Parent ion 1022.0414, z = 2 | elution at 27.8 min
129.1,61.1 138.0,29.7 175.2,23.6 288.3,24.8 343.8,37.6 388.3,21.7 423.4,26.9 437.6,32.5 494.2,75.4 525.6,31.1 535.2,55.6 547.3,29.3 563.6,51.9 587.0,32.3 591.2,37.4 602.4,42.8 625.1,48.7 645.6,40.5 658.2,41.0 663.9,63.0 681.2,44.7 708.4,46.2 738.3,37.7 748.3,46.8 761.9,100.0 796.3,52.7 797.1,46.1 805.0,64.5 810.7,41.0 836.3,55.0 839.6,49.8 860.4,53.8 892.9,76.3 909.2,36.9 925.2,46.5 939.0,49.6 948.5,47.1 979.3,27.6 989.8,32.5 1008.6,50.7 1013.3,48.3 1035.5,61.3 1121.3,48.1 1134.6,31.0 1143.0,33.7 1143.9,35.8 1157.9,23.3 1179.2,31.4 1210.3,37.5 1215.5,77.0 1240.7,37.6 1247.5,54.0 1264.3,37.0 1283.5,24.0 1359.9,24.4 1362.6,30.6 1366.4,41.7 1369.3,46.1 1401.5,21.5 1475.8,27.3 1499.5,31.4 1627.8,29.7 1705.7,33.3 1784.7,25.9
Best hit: ATDKHKDIVISPEGEYIK
Assignment confidence: confident
Modified residues: none; Chemical formula: C91H147N23O30; Calculated monoisotopic mass: 2042.0684 Da; Mass error: -0.1 ppm; Bonds covered: 8 of 17; Neutral mass: 2042.068 Da
Peak annotations:
129.1,61.1 [y1-H2O] 138.0,29.7 [?] 175.2,23.6 [?] 288.3,24.8 [b3] 343.8,37.6 [?] 388.3,21.7 [a4] 423.4,26.9 [y3] 437.6,32.5 [?] 494.2,75.4 [?] 525.6,31.1 [?] 535.2,55.6 [?] 547.3,29.3 [?] 563.6,51.9 [?] 587.0,32.3 [?] 591.2,37.4 [?] 602.4,42.8 [?] 625.1,48.7 [?] 645.6,40.5 [?] 658.2,41.0 [?] 663.9,63.0 [?] 681.2,44.7 [b6] 708.4,46.2 [?] 738.3,37.7 [y6] 748.3,46.8 [?] 761.9,100.0 [?] 796.3,52.7 [b7] 797.1,46.1 [?] 805.0,64.5 [?] 810.7,41.0 [?] 836.3,55.0 [?] 839.6,49.8 [?] 860.4,53.8 [?] 892.9,76.3 [?] 909.2,36.9 [b8] 925.2,46.5 [?] 939.0,49.6 [?] 948.5,47.1 [?] 979.3,27.6 [?] 989.8,32.5 [?] 1008.6,50.7 [b9] 1013.3,48.3 [parent-H2O^2+] 1035.5,61.3 [y9] 1121.3,48.1 [?] 1134.6,31.0 [y10] 1143.0,33.7 [?] 1143.9,35.8 [?] 1157.9,23.3 [?] 1179.2,31.4 [?] 1210.3,37.5 [?] 1215.5,77.0 [?] 1240.7,37.6 [?] 1247.5,54.0 [y11] 1264.3,37.0 [?] 1283.5,24.0 [?] 1359.9,24.4 [?] 1362.6,30.6 [y12] 1366.4,41.7 [?] 1369.3,46.1 [?] 1401.5,21.5 [?] 1475.8,27.3 [?] 1499.5,31.4 [?] 1627.8,29.7 [y14] 1705.7,33.3 [?] 1784.7,25.9 [?]

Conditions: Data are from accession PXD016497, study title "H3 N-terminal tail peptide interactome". Taxonomy: Xenopus laevis. The sample: material: egg extract; extract: biotinylated H3.3 N-terminal tail peptide pull-down, streptavidin beads. Protease for the digest: trypsin. Acquisition details: instrument Orbitrap Fusion, fragmentation HCD. Fragment masses are of low resolution, good to about 0.5 m/z.